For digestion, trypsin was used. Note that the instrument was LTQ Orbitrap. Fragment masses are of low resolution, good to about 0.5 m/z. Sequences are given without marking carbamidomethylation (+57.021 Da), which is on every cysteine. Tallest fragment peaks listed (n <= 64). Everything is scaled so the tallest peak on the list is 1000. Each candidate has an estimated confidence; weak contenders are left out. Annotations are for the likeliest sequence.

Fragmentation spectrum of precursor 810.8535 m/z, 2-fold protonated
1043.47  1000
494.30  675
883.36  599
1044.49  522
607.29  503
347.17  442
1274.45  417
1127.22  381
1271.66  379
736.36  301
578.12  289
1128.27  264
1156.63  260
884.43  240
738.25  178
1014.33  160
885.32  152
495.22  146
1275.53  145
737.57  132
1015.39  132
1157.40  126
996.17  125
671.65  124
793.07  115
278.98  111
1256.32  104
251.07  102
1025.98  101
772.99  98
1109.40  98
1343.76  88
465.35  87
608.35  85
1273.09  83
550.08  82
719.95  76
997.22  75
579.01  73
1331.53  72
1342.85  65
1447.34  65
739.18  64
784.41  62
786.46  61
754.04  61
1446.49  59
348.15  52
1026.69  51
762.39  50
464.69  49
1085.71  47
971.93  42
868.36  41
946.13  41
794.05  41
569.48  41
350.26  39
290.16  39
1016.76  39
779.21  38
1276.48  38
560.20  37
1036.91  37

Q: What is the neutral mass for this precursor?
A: Mass (neutral) 1619.692 Da, computed as (m/z − 1.00728) × 2.

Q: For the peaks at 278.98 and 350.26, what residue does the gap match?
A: For a gap of 71.28, the match is alanine (A), with residue mass 71.04.

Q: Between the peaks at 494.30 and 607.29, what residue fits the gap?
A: The step is 112.99; leucine or isoleucine (L/I) has residue mass 113.08 and matches it.

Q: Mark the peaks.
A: 290.16 (y(2)), 347.17 (y(3)), 494.30 (y(4)), 607.29 (y(5)), 736.36 (y(6)), 883.36 (y(7)), 1043.47 (y(8)), 1156.63 (y(9)), 1271.66 (y(10)), 671.65 (y(11)^2+), 278.98 (b(2)), 350.26 (b(3)), 578.12 (b(5)), 738.25 (b(6)), 885.32 (b(7)), 1014.33 (b(8)), 1274.45 (b(10)), 1331.53 (b(11)), 1446.49 (b(12)), 560.20 (b(5)-H2O), 1109.40 (b(9)-H2O), 251.07 (a(2)), 495.22 (y(4) M+1), 579.01 (b(5) M+1), 608.35 (y(5) M+1), 739.18 (b(6) M+1), 884.43 (y(7) M+1), 1015.39 (b(8) M+1), 1044.49 (y(8) M+1), 1275.53 (b(10) M+1), 1447.34 (b(12) M+1)

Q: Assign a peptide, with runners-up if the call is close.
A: DYADLCFELFGDR
Estimated confidence: 99%
Other contenders: none in contention

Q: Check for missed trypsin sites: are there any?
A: None present.

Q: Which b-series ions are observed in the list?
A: b2, b3, b5, b6, b7, b8, b10, b11 and b12.

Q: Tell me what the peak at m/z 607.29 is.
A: Ion y(5) is the peak at m/z 607.29: the last 5 residues (LFGDR), charge 1+.